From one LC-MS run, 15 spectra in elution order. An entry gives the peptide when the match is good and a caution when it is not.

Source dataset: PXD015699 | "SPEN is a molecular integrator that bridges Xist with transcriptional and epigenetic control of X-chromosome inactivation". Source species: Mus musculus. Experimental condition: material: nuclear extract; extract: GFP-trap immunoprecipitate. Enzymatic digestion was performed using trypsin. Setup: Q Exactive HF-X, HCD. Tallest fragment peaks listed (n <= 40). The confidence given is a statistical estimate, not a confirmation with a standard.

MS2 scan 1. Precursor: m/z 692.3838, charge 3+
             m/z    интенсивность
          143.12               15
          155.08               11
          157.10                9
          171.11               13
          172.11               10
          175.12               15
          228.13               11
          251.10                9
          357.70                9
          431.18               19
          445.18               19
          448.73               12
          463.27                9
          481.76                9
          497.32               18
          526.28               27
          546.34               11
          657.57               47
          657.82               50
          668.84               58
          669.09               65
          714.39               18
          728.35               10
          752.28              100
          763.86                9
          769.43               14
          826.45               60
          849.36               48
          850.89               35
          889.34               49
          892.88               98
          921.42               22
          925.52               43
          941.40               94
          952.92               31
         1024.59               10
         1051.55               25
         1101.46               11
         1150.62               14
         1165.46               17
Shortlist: {"KGNLPTPGSQAVVGGSQPPRK": "90%"}
Peaks accounted for: 463.27: y9++ | 481.76: b10-H2O++ | 497.32: y4+ | 526.28: b11++ | 769.43: y7+ | 826.45: y8+ | 925.52: y9+ | 1024.59: y10+ | 1051.55: b11+ | 1150.62: b12+

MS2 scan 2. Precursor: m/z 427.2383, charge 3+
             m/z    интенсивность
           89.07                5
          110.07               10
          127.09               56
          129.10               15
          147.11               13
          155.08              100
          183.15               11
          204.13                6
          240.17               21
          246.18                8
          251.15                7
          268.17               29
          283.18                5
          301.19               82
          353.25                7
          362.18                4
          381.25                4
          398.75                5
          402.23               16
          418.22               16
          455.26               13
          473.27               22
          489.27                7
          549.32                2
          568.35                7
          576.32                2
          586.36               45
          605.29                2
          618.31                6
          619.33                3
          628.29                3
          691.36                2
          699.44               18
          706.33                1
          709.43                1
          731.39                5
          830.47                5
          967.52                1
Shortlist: {"AQIHVLEGGEVK": "90%"}
Peaks accounted for: 110.07: immonium H | 129.10: y1-H2O+ | 147.11: y1+ | 246.18: y2+ | 489.27: y5+ | 549.32: b5+ | 618.31: y6+ | 731.39: y7+ | 830.47: y8+ | 967.52: y9+
Probably co-isolated: GPILATPGK [z=2] - 155.08: b2+ | 204.13: y2+ | 268.17: b3+ | 301.19: y3+ | 381.25: b4+ | 402.23: y4+ | 473.27: y5+ | 586.36: y6+ | 699.44: y7+

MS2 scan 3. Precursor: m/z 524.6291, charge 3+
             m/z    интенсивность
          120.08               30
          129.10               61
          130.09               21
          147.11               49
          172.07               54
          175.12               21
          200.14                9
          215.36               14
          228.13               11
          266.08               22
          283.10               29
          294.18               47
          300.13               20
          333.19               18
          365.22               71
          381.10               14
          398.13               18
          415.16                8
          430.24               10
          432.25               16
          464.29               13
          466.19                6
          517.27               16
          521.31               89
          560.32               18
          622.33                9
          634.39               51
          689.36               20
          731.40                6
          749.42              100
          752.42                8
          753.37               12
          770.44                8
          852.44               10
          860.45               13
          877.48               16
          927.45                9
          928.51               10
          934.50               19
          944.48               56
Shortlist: {"KSLPVSGTLEQVASR": "90%"}
Peaks accounted for: 175.12: y1+ | 333.19: y3+ | 432.25: y4+ | 560.32: y5+ | 622.33: y12++ | 689.36: y6+ | 752.42: b8-H2O+ | 770.44: b8+

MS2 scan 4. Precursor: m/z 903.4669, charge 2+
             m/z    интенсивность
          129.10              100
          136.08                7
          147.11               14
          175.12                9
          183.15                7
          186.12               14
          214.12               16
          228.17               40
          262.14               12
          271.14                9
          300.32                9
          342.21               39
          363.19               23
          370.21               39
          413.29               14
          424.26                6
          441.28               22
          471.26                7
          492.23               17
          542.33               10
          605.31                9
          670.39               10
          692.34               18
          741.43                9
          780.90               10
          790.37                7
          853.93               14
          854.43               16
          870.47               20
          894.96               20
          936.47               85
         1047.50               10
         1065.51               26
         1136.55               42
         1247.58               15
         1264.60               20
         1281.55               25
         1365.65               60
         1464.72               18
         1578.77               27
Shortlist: {"VKNVTQAEPFSLETDK": "99%"}
Peaks accounted for: 129.10: y1-H2O+ | 147.11: y1+ | 186.12: int. NV-CO | 214.12: int. NV | 228.17: b2+ | 262.14: y2+ | 342.21: b3+ | 363.19: y3+ | 413.29: a4+ | 424.26: b4-NH3+ | 441.28: b4+ | 492.23: y4+ | 542.33: b5+ | 605.31: y5+ | 670.39: b6+ | 692.34: y6+ | 741.43: b7+ | 853.93: y15++ | 870.47: b8+ | 894.96: precursor-NH3++ | 936.47: y8+ | 1047.50: y9-H2O+ | 1065.51: y9+ | 1136.55: y10+ | 1247.58: y11-NH3+ | 1264.60: y11+ | 1365.65: y12+ | 1464.72: y13+ | 1578.77: y14+

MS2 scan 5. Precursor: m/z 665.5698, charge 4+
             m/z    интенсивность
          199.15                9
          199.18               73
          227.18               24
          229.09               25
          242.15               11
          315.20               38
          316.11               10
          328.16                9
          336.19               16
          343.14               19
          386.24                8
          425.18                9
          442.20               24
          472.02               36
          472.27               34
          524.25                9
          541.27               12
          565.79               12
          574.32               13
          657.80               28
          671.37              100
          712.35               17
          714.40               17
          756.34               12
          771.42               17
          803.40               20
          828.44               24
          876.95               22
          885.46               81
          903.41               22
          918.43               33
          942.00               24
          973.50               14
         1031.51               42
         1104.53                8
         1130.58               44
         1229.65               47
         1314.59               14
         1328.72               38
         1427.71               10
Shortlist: {"WSAEEPKEEVELQMSSQPSTAPAK": "90%"}
Peaks accounted for: 315.20: y3+ | 336.19: y7++ | 386.24: y4+ | 574.32: y6+ | 657.80: b11++ | 671.37: y7+ | 712.35: int. PKEEVE | 973.50: y10+ | 1104.53: y11+ | 1314.59: b11+

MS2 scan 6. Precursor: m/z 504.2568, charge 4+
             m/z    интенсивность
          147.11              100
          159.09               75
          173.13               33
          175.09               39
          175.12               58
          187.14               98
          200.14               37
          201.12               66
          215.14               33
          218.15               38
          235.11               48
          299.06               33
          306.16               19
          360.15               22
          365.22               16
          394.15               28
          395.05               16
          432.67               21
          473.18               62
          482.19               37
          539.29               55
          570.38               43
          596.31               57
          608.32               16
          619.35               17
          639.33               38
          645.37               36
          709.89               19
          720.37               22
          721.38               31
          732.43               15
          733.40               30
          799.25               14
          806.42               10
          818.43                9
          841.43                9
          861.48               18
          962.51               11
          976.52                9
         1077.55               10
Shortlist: {"FWDFELVTDKNSTQKR": "99%"}
Peaks accounted for: 159.09: immonium W | 175.12: y1+ | 306.16: a2+ | 539.29: y9++ | 619.35: y5+ | 645.37: y11++ | 709.89: y12++ | 733.40: y6+ | 861.48: y7+ | 976.52: y8+

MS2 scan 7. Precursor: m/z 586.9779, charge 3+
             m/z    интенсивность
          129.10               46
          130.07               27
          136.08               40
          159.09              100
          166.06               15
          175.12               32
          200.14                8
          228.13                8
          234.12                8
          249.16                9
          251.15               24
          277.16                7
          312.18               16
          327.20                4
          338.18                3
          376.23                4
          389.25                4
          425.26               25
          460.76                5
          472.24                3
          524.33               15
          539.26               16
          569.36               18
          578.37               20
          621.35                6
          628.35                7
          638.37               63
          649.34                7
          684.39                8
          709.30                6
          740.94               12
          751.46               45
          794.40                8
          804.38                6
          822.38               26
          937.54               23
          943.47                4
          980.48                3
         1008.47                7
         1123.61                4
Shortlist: {"IHSNSPWWLNVIHR": "99%"}
Peaks accounted for: 159.09: immonium W | 175.12: y1+ | 200.14: int. LN-CO | 228.13: int. LN | 251.15: b2+ | 312.18: y2+ | 327.20: int. LNV | 338.18: b3+ | 376.23: y6++ | 425.26: y3+ | 460.76: y7-NH3++ | 524.33: y4+ | 539.26: b5+ | 621.35: y5-NH3+ | 638.37: y5+ | 751.46: y6+ | 794.40: a7+ | 804.38: b7-H2O+ | 822.38: b7+ | 937.54: y7+ | 980.48: a8+ | 1008.47: b8+ | 1123.61: y8+

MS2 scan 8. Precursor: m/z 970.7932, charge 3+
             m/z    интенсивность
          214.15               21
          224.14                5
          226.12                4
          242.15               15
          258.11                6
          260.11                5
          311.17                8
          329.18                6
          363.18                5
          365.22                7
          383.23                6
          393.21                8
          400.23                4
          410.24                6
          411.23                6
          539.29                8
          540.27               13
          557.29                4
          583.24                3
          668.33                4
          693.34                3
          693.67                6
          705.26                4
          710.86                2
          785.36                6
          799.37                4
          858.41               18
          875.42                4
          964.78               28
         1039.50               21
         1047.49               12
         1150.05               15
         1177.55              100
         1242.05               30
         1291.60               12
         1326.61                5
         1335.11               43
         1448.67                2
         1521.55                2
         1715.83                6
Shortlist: {"QLSVEPYSQEEAERAAGMGSYVQPQR": "90%"}
Peaks accounted for: 214.15: a2+ | 224.14: b2-H2O+ | 226.12: int. QP | 242.15: b2+ | 258.11: int. QE | 260.11: int. AGM | 311.17: b3-H2O+ | 329.18: b3+ | 400.23: y3+ | 410.24: b4-H2O+ | 411.23: b4-NH3+ | 539.29: b5-H2O+ | 540.27: b5-NH3+ | 557.29: b5+ | 710.86: y13++ | 875.42: y16++ | 964.78: precursor-H2O+++ | 1047.49: y19++ | 1177.55: y21++ | 1242.05: y22++ | 1291.60: y23++ | 1326.61: y24-NH3++ | 1335.11: y24++

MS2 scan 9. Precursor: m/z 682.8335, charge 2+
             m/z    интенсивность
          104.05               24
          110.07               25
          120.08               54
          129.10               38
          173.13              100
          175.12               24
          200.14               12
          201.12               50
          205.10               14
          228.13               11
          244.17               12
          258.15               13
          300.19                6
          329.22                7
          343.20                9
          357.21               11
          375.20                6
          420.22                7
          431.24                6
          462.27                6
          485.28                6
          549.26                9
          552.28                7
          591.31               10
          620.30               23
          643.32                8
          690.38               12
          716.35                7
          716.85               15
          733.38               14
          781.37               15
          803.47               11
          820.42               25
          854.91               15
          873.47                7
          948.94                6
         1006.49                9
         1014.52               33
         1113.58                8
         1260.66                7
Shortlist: {"GFGPWSLAEASSR": "99%"}
Peaks accounted for: 120.08: immonium F | 175.12: y1+ | 205.10: b2+ | 420.22: y4+ | 549.26: y5+ | 552.28: y10++ | 620.30: y6+ | 733.38: y7+ | 820.42: y8+ | 1006.49: y9+

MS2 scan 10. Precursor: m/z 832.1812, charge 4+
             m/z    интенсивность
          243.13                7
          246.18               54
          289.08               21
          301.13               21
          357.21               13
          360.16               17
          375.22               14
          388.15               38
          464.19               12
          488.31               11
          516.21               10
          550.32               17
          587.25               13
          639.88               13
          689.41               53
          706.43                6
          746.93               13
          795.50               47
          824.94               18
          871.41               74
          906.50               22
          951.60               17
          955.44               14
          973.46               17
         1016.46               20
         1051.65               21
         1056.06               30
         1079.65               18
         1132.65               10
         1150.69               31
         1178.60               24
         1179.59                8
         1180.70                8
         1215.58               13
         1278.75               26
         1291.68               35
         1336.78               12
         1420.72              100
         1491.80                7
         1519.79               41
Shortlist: {"KDEGLTNGGTLEPAMPNTYGVEPLPQEVLKK": "60%", "another sequence or form": "40%"}
Peaks accounted for: 906.50: y16++ | 955.44: b10-H2O+ | 973.46: b10+ | 1051.65: y9+ | 1056.06: y19++ | 1180.70: y10+ | 1215.58: b12+ | 1336.78: y12+

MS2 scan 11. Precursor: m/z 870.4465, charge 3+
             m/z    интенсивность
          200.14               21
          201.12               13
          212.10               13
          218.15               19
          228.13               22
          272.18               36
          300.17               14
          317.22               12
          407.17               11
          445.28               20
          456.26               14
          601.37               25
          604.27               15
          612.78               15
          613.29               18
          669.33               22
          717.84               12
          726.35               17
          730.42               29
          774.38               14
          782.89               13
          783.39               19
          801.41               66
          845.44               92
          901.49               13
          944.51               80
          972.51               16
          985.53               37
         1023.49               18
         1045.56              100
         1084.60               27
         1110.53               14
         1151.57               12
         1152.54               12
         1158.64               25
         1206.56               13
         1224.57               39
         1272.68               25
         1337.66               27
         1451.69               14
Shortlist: {"WIQEHLTDSNLNLTVDEGVQVAK": "99%"}
Peaks accounted for: 200.14: y2-H2O+ | 201.12: y2-NH3+ | 218.15: y2+ | 228.13: int. NL | 272.18: a2+ | 300.17: b2+ | 317.22: y3+ | 445.28: y4+ | 601.37: y6+ | 604.27: b10-NH3++ | 612.78: b10++ | 613.29: b10++ iso1 | 669.33: b11++ | 717.84: b12-NH3++ | 726.35: b12++ | 730.42: y7+ | 774.38: b13-NH3++ | 782.89: b13++ | 783.39: b13++ iso1 | 845.44: y8+ | 944.51: y9+ | 1023.49: b8+ | 1045.56: y10+ | 1110.53: b9+ | 1158.64: y11+ | 1206.56: b10-H2O+ | 1224.57: b10+ | 1272.68: y12+ | 1337.66: b11+ | 1451.69: b12+

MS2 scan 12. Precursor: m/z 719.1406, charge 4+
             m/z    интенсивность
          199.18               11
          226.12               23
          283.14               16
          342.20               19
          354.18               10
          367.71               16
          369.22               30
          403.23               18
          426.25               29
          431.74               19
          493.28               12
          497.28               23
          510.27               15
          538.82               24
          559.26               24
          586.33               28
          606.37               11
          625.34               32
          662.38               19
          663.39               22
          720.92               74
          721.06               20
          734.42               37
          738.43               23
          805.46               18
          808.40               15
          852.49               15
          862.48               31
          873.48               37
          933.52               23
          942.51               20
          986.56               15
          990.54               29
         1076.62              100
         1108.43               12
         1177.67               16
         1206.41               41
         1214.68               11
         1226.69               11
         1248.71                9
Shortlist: {"HELLLGAAGAGPGAGPQQATPGALLQAGPPR": "99%"}
Peaks accounted for: 226.12: int. PQ | 283.14: int. GPQ | 354.18: int. PQQ | 367.71: b7++ | 369.22: y3+ | 403.23: b8++ | 426.25: y4+ | 431.74: b9++ | 493.28: b4+ | 497.28: y5+ | 538.82: y11++ | 625.34: y6+ | 663.39: b6+ | 734.42: b7+ | 738.43: y7+ | 805.46: b8+ | 862.48: b9+ | 933.52: b10+ | 942.51: y20++ | 990.54: b11+ | 1076.62: y11+ | 1177.67: y12+ | 1248.71: y13+

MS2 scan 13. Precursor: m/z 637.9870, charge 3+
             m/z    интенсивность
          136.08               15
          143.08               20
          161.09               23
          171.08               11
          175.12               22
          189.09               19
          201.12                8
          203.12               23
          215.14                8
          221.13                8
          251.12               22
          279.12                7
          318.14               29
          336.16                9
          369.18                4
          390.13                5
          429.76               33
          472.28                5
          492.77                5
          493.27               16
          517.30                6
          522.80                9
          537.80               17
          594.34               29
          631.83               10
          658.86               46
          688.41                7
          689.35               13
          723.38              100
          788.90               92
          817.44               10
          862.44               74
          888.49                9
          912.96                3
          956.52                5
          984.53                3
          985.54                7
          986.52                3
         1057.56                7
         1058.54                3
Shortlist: {"STFMEELTDTAEIIRR": "99%"}
Peaks accounted for: 161.09: a2+ | 171.08: b2-H2O+ | 175.12: y1+ | 189.09: b2+ | 215.14: int. LT | 251.12: int. FM-CO | 279.12: int. FM | 318.14: b3-H2O+ | 336.16: b3+ | 390.13: int. MEE | 429.76: y7++ | 537.80: y9++ | 594.34: y10++ | 658.86: y11++ | 723.38: y12++ | 788.90: y13++ | 862.44: y14++ | 912.96: y15++ | 956.52: y8-NH3+ | 1057.56: y9-NH3+

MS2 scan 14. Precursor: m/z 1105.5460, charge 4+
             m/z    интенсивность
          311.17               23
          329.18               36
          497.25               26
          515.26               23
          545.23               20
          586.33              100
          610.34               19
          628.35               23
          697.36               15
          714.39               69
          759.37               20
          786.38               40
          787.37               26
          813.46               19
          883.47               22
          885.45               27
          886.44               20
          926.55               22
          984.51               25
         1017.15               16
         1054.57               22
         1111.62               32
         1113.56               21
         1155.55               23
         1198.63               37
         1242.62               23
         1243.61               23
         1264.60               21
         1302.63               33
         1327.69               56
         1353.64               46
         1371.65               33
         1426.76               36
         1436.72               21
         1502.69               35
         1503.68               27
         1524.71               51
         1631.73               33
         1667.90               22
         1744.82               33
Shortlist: {"AGVTWLSLQWTKPSGTPSDEGISYILEMEEETSGYGFKPK": "90%"}
Peaks accounted for: 311.17: b4-H2O+ | 329.18: b4+ | 497.25: b5-H2O+ | 515.26: b5+ | 610.34: b6-H2O+ | 628.35: b6+ | 697.36: b7-H2O+ | 883.47: y8+ | 984.51: y9+ | 1113.56: y10+ | 1242.62: y11+ | 1264.60: y34+++ | 1353.64: y24++ | 1371.65: y12+ | 1502.69: y13+ | 1524.71: y28++ | 1631.73: y14+ | 1744.82: y15+

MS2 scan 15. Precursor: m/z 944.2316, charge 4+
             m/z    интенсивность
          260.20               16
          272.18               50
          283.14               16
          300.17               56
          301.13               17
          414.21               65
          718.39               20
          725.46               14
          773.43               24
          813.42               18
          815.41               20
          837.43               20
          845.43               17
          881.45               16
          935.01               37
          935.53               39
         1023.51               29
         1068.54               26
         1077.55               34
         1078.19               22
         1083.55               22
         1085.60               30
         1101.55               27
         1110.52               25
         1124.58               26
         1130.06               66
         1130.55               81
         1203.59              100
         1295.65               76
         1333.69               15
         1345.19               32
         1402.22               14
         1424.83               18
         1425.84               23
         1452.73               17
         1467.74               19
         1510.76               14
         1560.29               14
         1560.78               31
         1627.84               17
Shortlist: {"LWNIQTDTLVAIFGGVEGHRDEVLSADYDLLGEK": "90%"}
Peaks accounted for: 272.18: a2+ | 300.17: b2+ | 301.13: int. WN | 414.21: b3+ | 837.43: y7+ | 1023.51: y9+ | 1068.54: b9-NH3+ | 1101.55: y20++ | 1110.52: y10+ | 1130.06: y21++ | 1203.59: y22++ | 1295.65: y24++ | 1345.19: y25++ | 1560.29: y29++